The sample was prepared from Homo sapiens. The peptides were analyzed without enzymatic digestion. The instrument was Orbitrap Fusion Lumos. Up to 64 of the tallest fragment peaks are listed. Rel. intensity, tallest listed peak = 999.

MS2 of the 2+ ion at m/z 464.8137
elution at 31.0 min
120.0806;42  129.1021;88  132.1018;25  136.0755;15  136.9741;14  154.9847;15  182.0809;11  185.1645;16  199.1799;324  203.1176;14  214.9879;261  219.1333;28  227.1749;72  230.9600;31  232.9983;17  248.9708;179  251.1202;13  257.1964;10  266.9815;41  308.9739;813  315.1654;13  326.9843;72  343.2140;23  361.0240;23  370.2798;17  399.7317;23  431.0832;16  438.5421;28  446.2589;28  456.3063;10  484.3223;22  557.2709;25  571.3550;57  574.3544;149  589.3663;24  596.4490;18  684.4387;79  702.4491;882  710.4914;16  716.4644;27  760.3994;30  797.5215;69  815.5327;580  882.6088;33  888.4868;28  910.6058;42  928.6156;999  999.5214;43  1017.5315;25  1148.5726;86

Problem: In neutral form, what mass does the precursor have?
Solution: The expression (m/z − 1.00728) × 2 evaluates to 927.613 Da.

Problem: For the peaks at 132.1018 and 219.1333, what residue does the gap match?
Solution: Gap 87.0315: serine (S), residue mass 87.0320.

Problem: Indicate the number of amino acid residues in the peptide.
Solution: Its length is 9 residues.

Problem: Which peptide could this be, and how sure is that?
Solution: {"IIKKLGGSL": "firm, 98%"}

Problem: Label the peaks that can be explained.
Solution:
- 132.10: y1 +L
- 219.13: y2 +S
- 446.26: y5 +LGG
- 574.35: y6 +K
- 702.45: y7 +K
- 815.53: y8 +I
- 227.17: b2 +II
- 596.45: b5 +KKL
- 710.49: b7 +GG
- 797.52: b8 +S
- 315.17: y4-18
- 684.44: y7-18
- 343.21: y7-17(2+)
- 199.18: a2
- 928.62: parent
- 257.20: internal KK
- 370.28: internal IKK

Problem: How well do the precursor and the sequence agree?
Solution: Theory gives m/z 464.8131; the error is then +1.2 ppm.